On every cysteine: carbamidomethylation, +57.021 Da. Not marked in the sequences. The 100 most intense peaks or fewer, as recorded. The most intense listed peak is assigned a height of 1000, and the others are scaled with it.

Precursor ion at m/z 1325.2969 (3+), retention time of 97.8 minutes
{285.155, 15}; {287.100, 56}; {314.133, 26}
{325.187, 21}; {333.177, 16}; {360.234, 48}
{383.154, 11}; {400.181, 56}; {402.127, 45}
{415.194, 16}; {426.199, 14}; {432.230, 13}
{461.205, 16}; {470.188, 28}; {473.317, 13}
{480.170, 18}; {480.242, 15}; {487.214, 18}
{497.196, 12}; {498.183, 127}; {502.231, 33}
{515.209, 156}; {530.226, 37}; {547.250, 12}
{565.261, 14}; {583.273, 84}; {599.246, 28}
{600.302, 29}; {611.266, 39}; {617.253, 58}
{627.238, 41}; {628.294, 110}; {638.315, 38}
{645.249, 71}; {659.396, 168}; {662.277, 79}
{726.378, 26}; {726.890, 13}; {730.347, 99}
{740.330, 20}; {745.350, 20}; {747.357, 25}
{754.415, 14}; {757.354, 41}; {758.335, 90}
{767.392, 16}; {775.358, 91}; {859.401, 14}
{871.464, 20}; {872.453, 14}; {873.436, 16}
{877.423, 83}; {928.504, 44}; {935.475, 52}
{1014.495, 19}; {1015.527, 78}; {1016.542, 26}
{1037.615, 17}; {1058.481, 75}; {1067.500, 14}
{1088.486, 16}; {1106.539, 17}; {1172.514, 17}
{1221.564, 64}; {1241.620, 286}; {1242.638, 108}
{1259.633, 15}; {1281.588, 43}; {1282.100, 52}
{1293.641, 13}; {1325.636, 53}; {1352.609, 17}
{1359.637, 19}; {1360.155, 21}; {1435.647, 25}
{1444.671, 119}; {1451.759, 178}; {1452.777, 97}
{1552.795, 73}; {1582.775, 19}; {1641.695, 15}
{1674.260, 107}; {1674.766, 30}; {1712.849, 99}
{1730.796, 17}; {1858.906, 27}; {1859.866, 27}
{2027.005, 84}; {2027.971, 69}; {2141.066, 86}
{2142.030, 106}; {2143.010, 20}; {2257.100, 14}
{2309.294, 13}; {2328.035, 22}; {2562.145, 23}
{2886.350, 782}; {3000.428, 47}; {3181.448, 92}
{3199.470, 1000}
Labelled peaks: 3199.470 y30, 2886.350 y27, 1241.620 y11, 1451.759 y13, 659.396 y5, 515.209 b5, 498.183 b5-NH3, 628.294 b6, 2142.030 y19, 1712.849 y15, 3181.448 y30-H2O, 775.358 b7, 758.335 b7-NH3, 1015.527 y9, 1552.795 y14, 2027.971 y18, 287.100 internal-DGN, 400.181 internal-DGNL, 1282.100 y23(2+) 13C, 360.234 y3, 928.504 y8, 1281.588 y23(2+), 757.354 b7-H2O, 611.266 b6-NH3, 1859.866 y16, 314.133 internal-PTD, 726.378 y13(2+), 747.357 a7, 2562.145 y23, 325.187 internal-PAGV, 871.464 y7, 1014.495 y18(2+), 1359.637 y25(2+), 487.214 a5, 415.194 internal-DWI, 1088.486 b10, 285.155 internal-GNL, 2257.100 y20, 473.317 y4, 497.196 b5-H2O, 383.154 b4-H2O
Likeliest peptide: IDDGNLFPTDPAGVSFADNPAFCTPLPESGPDWIGKR
Confidence: 99%
Modifications: only the fixed ones; Chemical formula: C178H261N45O57S; Monoisotopic mass: 3972.8629 Da; Share of listed intensity explained: 65%; Bond coverage: 20 of 36; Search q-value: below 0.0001; Protein's organism: Sordaria macrospora; Measured neutral mass: 3972.869 Da; Residues whose order the peaks leave open: I1-N5, P8-D10, P11-A12, G13-V14, S15-A17, P20-A21, P25-L26, P27-E28, P31-D32, G35-R37

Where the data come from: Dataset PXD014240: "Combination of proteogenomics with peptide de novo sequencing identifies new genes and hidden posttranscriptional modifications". The material is from Sordaria macrospora. Recorded for this sample: strain: R19027 (wild type); genotype: wild type; genome: PRJNA391581; material: mycelium; time: 7 days; medium: BMM liquid medium; method: trypsin digestion, pH 8. Proteins were digested with trypsin.